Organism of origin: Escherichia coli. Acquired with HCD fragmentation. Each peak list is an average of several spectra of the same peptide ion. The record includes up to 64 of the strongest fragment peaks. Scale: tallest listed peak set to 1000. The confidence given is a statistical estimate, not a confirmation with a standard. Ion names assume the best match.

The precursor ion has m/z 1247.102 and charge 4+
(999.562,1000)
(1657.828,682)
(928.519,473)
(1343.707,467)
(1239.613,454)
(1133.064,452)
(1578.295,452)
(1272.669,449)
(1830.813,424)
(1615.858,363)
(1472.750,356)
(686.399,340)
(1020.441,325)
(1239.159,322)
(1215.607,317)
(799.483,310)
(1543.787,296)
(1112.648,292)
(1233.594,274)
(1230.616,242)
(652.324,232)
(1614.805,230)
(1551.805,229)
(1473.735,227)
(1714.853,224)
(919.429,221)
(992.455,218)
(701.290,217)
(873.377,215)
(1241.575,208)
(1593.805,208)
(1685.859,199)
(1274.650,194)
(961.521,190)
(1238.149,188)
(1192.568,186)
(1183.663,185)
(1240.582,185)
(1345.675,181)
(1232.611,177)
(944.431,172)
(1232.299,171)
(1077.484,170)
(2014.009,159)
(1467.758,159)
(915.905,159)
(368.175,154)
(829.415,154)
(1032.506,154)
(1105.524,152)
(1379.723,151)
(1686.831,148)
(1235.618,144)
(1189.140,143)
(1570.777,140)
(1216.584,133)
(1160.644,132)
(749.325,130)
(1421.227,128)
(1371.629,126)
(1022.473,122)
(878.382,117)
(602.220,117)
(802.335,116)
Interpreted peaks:
686.40  y6+
799.48  y7+
928.52  y8+
999.56  y9+
1112.65  y10+
1272.67  y11+
1343.71  y12+
1472.75  y13+
1543.79  y14+
1614.81  y15+
1685.86  y16+
1421.23  y27++
1578.30  y30++
602.22  b5+
701.29  b6+
802.34  b7+
873.38  b8+
1020.44  b9+
1077.48  b10+
1830.81  b16+
915.91  b16++
944.43  b26+++
992.46  a9+
1473.74  y13+ isotope
Likeliest peptide: YHDADVTAFGYEYGQLPGC[Carbamidomethyl]PAGFKADDKLIAAAEAC[Carbamidomethyl]IAELNLNAVR
Confidence: probable, 90%
Not ruled out: nothing close
Modifications: carbamidomethylation on C19 and carbamidomethylation on C36 | Chemical formula: C221H334N58O70S2 | Bonds covered: 20 of 45 | Organism: Escherichia coli